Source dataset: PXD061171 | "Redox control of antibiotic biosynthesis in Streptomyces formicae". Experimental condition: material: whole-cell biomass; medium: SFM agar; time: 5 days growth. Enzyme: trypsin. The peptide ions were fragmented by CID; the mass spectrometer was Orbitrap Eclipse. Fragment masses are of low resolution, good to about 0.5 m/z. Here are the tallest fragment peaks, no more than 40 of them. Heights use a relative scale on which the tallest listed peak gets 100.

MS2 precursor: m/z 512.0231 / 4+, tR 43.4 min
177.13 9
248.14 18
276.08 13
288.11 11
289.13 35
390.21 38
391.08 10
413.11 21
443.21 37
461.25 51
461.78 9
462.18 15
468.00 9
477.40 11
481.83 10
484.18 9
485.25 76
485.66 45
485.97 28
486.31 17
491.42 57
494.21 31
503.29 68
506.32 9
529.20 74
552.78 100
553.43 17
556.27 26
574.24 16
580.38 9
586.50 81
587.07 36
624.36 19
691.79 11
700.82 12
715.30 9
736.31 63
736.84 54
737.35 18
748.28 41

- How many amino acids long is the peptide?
  Peptide length = 17 residues.

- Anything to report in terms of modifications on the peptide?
  Yes, this peptide carries a TMTpro tag on the N-terminus.

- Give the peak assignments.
  m/z 289.13: y3 +GGR
m/z 390.21: y4 +T
m/z 574.24: y6 +LA
m/z 700.82: b10++
m/z 736.31: b11++ +A
m/z 491.42: b11+++
m/z 552.78: b13+++ +LA
m/z 586.50: b14+++ +T
m/z 556.27: y6-H2O
m/z 580.38: b2-H2O
m/z 691.79: b10-H2O++
m/z 461.25: y5 or b1
m/z 529.20: y16+++ or b12+++
m/z 715.30: y8-NH3 or y15-H2O++
m/z 391.08: y4 M+1

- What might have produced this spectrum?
  (tmtpro)-RHDLATGEESALATGGR - 95%

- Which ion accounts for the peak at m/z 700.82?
  Ion: b10++. m/z: 700.82. Corresponds to the first 10 residues (RHDLATGEES), charge 2+.

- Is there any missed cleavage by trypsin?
  Count: 1. Location: after R1.

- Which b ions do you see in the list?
  b10, b11, b13 and b14.